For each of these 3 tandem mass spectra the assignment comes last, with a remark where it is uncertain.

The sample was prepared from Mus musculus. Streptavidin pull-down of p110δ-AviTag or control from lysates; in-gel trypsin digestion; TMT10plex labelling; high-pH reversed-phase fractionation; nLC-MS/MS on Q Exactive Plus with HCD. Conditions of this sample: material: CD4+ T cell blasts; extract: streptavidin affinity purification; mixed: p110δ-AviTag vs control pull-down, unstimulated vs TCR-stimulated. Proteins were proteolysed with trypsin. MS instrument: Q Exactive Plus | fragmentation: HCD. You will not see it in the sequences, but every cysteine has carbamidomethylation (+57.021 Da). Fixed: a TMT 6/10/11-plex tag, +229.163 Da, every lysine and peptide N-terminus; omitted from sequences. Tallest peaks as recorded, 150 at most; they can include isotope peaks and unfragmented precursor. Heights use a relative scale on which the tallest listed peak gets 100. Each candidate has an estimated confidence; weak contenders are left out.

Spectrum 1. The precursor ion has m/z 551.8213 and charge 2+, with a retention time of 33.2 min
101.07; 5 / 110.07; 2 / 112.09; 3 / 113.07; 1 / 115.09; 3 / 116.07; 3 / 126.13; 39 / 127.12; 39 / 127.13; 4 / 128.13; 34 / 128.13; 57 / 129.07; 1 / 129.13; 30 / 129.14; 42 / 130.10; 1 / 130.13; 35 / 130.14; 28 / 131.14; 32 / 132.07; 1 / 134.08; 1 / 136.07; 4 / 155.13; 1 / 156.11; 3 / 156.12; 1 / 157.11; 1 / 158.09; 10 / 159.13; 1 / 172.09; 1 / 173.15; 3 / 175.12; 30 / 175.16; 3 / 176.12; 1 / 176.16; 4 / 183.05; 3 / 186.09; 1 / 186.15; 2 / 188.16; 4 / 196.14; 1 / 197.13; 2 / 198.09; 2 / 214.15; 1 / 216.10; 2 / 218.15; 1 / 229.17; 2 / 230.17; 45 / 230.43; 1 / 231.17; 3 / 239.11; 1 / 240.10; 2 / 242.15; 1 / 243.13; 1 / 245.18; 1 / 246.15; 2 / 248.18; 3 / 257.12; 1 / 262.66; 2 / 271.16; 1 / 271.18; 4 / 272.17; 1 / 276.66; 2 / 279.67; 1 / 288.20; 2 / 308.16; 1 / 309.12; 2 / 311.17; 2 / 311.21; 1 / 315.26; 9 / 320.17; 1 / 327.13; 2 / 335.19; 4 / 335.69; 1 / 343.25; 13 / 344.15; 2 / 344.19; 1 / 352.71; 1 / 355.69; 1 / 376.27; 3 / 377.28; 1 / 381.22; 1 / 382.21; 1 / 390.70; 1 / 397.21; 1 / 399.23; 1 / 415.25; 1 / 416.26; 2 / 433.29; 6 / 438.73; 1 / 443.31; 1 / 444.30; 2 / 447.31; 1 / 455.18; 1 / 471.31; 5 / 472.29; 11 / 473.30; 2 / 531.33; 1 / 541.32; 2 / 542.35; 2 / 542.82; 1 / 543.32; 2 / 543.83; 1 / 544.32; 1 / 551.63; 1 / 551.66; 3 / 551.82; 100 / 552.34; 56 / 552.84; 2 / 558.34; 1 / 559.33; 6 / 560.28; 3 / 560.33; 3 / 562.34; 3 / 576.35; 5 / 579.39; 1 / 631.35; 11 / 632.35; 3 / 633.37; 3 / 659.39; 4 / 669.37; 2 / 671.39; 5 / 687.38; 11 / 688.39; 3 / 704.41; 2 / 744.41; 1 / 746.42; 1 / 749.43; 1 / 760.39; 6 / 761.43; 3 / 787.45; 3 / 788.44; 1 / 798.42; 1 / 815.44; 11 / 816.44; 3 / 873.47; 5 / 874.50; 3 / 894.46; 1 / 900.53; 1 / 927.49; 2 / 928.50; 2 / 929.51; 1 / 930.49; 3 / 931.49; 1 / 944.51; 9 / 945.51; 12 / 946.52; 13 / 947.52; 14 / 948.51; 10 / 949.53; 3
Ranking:
  LESQQLR (prob. 85%)
Calculated monoisotopic mass: 1101.6345 Da
Backbone bonds with an ion: 6 of 6
Residues the ladder does not order: none
Fragment matches: 551.82 is p++, 128.13 is reporter ion, 230.17 is whole tag, 129.14 is reporter ion, 127.12 is reporter ion, 126.13 is reporter ion, 130.13 is reporter ion, 128.13 is reporter ion, 131.14 is reporter ion, 129.13 is reporter ion, 175.12 is y1, 130.14 is reporter ion, 343.25 is b1, 687.38 is b4, 472.29 is b2, 815.44 is b5, 631.35 is y5, 158.09 is y1-NH3, 315.26 is a1, 559.33 is b3, 760.39 is y6, 101.07 is imm(Q), 271.18 is y2-NH3, 659.39 is a4, 127.13 is reporter ion, 787.45 is a5, 112.09 is imm(R-NH3), 632.35 is y5 M+1, 688.39 is b4 M+1, 816.44 is b5 M+1, 560.33 is b3 M+1, 231.17 is whole tag M+1, 669.37 is b4-H2O, 288.20 is y2, 473.30 is b2 M+1, 444.30 is a2, 541.32 is b3-H2O, 344.15 is internal SQQ, 416.26 is y3, 157.11 is y1-H2O, 542.82 is p-H2O++, 788.44 is a5 M+1, 399.23 is y3-NH3, 798.42 is b5-NH3, 176.12 is y1 M+1, 531.33 is a3

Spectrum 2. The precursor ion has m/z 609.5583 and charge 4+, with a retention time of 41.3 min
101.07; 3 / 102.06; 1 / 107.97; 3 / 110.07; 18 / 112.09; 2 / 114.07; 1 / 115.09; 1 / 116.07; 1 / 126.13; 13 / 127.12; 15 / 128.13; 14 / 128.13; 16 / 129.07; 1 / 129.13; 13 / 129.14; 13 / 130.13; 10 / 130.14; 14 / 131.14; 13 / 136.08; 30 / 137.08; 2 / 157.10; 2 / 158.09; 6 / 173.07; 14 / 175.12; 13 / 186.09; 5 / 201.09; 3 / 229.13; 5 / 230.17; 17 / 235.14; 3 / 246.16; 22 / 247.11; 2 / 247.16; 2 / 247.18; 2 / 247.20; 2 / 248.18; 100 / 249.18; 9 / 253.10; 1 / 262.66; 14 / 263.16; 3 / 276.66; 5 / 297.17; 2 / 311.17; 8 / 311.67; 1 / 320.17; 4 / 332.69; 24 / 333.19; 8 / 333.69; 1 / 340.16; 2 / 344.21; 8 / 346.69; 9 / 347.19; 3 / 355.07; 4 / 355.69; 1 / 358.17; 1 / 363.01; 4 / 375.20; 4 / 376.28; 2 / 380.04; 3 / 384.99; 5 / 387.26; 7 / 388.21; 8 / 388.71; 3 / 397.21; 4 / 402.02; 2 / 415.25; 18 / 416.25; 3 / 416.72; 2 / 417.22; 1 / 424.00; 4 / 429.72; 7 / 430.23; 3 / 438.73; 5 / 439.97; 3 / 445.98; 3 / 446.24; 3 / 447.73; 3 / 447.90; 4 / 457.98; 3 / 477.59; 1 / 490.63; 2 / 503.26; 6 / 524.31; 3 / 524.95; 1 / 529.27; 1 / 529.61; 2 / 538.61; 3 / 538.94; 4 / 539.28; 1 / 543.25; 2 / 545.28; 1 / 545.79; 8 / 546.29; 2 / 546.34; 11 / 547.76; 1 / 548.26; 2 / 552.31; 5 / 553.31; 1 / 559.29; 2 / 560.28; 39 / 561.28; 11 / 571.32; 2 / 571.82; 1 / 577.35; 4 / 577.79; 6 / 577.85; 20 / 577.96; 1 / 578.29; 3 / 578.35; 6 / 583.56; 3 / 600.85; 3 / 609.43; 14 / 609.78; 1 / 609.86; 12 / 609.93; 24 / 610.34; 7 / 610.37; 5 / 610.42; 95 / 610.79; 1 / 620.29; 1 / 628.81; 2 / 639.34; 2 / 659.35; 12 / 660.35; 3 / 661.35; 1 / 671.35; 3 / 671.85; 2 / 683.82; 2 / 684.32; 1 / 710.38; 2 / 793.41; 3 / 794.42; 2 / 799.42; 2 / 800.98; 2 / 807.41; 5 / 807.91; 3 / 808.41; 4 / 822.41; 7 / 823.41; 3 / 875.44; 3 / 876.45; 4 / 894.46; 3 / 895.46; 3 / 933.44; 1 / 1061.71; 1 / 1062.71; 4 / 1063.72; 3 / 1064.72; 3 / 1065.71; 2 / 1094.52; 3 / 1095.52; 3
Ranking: not identified

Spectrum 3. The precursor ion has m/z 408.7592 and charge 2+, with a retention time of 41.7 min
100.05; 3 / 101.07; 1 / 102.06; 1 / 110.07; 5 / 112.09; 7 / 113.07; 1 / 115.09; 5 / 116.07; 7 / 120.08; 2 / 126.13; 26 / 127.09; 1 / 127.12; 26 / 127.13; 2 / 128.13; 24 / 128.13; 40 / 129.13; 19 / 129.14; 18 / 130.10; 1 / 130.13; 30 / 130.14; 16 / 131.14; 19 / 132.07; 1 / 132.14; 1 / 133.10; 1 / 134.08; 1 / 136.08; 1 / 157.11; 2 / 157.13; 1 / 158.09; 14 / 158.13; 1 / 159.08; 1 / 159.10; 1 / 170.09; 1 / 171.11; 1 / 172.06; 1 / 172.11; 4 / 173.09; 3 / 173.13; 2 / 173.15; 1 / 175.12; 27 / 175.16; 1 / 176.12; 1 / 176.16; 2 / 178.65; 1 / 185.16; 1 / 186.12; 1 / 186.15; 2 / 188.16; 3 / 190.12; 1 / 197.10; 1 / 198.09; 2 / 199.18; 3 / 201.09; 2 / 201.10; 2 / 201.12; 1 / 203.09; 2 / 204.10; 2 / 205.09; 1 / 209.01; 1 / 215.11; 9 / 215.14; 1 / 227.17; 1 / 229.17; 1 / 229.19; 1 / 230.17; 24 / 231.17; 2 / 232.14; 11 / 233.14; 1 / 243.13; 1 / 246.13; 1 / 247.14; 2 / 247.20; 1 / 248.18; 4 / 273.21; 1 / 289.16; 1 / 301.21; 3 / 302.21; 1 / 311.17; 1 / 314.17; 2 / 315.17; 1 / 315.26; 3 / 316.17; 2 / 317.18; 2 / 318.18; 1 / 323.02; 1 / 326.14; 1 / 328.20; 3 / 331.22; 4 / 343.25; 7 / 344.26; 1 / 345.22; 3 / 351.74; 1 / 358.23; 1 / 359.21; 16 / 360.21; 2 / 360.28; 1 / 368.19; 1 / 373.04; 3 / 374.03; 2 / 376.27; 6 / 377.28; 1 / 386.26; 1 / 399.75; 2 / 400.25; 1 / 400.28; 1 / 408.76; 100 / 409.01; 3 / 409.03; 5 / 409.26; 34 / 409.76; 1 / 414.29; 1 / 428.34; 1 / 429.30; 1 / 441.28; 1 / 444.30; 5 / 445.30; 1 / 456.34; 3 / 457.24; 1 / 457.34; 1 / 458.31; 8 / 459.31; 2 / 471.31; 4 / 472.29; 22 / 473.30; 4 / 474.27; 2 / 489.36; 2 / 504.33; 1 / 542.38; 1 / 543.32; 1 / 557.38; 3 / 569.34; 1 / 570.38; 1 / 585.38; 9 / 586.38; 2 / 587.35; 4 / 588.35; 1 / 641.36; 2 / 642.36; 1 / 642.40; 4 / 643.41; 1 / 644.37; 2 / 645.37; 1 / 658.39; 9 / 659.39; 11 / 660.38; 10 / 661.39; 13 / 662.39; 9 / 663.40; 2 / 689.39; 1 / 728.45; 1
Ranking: unassigned